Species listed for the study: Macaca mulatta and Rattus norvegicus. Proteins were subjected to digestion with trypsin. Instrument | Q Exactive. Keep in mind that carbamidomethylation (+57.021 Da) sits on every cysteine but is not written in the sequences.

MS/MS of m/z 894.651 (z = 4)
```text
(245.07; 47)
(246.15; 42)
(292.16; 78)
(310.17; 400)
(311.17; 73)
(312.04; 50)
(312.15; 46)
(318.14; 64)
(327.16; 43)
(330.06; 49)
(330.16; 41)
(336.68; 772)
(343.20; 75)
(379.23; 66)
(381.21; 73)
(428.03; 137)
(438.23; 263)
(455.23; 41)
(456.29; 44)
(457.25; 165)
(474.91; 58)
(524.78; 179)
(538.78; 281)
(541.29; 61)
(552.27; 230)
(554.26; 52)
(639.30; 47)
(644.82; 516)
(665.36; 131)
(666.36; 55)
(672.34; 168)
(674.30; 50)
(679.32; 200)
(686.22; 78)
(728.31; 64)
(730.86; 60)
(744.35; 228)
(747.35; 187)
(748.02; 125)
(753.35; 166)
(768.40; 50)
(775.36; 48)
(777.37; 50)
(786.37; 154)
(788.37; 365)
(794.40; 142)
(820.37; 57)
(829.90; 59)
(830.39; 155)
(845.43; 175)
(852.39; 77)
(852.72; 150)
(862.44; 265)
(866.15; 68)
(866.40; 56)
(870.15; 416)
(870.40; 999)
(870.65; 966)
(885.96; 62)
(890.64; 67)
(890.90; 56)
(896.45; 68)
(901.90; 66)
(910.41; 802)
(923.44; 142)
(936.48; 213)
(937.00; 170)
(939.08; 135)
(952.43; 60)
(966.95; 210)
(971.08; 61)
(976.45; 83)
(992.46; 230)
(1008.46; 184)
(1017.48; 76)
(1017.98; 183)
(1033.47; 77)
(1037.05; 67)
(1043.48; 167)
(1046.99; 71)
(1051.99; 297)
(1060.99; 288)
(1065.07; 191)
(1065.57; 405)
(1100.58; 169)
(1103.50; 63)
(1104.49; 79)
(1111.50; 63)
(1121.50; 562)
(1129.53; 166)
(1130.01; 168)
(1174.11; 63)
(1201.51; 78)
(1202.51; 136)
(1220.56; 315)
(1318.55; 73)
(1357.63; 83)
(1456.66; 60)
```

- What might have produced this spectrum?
  FRRPDIQYPDATDEDITSHVES[Phospho]EELNGAYK (very high)

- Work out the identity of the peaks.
  870.40  precursor-H3PO4⁴⁺ M+1
870.65  precursor-H3PO4⁴⁺ M+2
910.41  b15²⁺
336.68  b5²⁺
1121.50  y10-H3PO4
644.82  b10²⁺
870.15  precursor-H3PO4⁴⁺
310.17  y2
788.37  b13²⁺
1220.56  y11-H3PO4
1051.99  b18-H2O²⁺
1060.99  b18²⁺
538.78  b8²⁺
438.23  y4
992.46  y9-H3PO4
552.27  y5
966.95  b16²⁺
679.32  y12-H3PO4²⁺
1008.46  b17-H2O²⁺
1017.98  b17²⁺ M+1
753.35  b19³⁺
1129.53  b19²⁺
457.25  b7²⁺
786.37  b20³⁺
794.40  y7
923.44  y8
665.36  y6
1357.63  y12-H3PO4
292.16  y2-H2O
1017.48  b17²⁺
1318.55  y11
381.21  y3
901.90  b15-NH3²⁺
728.31  y12²⁺
971.08  b24³⁺
730.86  b12²⁺
829.90  y15-H3PO4²⁺
777.37  y7-NH3
768.40  b6-NH3
245.07  int. DE
312.15  int. DIT-H2O
330.16  int. DIT